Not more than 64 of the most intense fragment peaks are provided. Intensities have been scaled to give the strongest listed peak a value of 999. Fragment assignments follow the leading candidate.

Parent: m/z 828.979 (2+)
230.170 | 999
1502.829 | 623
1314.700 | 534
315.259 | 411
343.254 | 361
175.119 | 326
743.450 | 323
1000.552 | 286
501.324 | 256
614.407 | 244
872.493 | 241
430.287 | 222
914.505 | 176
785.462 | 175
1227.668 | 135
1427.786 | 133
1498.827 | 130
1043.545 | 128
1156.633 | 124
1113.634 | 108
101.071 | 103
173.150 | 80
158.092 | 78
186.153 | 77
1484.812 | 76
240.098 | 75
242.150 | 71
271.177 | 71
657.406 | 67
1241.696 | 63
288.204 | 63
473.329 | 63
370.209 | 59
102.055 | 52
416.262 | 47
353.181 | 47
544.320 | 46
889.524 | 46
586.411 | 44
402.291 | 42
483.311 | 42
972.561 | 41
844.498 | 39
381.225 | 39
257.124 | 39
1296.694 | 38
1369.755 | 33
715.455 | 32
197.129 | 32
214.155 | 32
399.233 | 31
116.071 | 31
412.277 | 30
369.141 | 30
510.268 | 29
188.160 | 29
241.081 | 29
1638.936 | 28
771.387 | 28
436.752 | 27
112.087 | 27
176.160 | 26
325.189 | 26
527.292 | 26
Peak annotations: 175.119 -> y1; 288.204 -> y2; 416.262 -> y3; 544.320 -> y4; 657.406 -> y5; 785.462 -> y6; 914.505 -> y7; 1043.545 -> y8; 1156.633 -> y9; 1227.668 -> y10; 1314.700 -> y11; 343.254 -> b1; 430.287 -> b2; 501.324 -> b3; 614.407 -> b4; 743.450 -> b5; 872.493 -> b6; 1000.552 -> b7; 1113.634 -> b8; 1241.696 -> b9; 1369.755 -> b10; 158.092 -> y1-NH3; 271.177 -> y2-NH3; 399.233 -> y3-NH3; 527.292 -> y4-NH3; 1296.694 -> y11-H2O; 412.277 -> b2-H2O; 483.311 -> b3-H2O; 315.259 -> a1; 402.291 -> a2; 473.329 -> a3; 586.411 -> a4; 715.455 -> a5; 844.498 -> a6; 972.561 -> a7; 214.155 -> internal QL-CO; 242.150 -> internal QL; 257.124 -> internal QQ; 370.209 -> internal QLQ; 101.071 -> Q immonium; 102.055 -> E immonium; 112.087 -> R-NH3 immonium; 230.170 -> whole tag
Peptide matches: {"[+229.1629]-ISALEEQLQQIR": 0.99}
Modified residues: a TMT 6/10/11-plex tag on the N-terminus | Elemental formula: C69[13C]4H126N19[15N]O23 | Theoretical neutral mass: 1655.9409 Da | Protein's organism: Homo sapiens

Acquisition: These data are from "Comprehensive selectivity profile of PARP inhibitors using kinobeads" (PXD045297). The analysed material came from Homo sapiens. Peptides were generated by digestion with trypsin.